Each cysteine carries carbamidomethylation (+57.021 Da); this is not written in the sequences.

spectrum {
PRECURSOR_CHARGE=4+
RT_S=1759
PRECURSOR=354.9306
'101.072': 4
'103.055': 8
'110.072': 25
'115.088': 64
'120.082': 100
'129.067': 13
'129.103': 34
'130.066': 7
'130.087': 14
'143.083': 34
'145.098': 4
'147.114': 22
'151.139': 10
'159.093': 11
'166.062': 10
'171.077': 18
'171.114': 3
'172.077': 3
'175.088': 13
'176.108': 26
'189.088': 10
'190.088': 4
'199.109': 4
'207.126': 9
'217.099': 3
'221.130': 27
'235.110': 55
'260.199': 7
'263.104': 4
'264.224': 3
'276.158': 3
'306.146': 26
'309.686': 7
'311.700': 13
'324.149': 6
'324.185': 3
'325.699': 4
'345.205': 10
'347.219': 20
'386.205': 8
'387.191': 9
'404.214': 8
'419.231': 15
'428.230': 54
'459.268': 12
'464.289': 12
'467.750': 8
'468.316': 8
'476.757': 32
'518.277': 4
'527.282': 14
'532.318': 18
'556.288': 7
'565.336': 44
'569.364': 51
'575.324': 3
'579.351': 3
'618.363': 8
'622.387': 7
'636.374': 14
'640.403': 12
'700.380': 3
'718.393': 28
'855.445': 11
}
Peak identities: y1 +K (147.11), y2 +E (276.16), y3 +Q (404.21), y4 +K (532.32), y5 +W (718.39), y6 +H (855.45), y6^2+ (428.23), y7^2+ +P (476.76), y8^2+ +T (527.28), y1-H2O (129.10), y1-NH3 (130.09), y2-NH3^2+ (130.07), y3-H2O (386.21), y3-NH3 (387.19), y5-H2O (700.38), y6-H2O^2+ (419.23), y7-H2O^2+ (467.75), y8-H2O^2+ (518.28), a2 (189.09), imm. Q (101.07), imm. H (110.07), imm. F (120.08), imm. W (159.09)
Candidate: TDFTPHWKQEK (99%)
Mods: none
Chemical formula: C65H93N17O19
Share of listed intensity explained: 43%
Bond coverage: 8 of 10
Protein match: Transcriptional repressor p66-beta (GATAD2B, Q8WXI9)
Location: 425-435
Protein's organism: Homo sapiens
Observed mass: 1415.693 Da

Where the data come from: Species: Homo sapiens. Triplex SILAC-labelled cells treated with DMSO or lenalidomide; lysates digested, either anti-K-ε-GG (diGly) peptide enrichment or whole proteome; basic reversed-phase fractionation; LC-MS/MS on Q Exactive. Recorded for this sample: extract: whole proteome; method: triplex SILAC (light/medium/heavy), basic reversed-phase fractionation, Q Exactive; silac mix: light DMSO, medium lenalidomide 1 uM, heavy lenalidomide 10 uM; fraction: 23. enzyme=trypsin. The fragments were produced by HCD.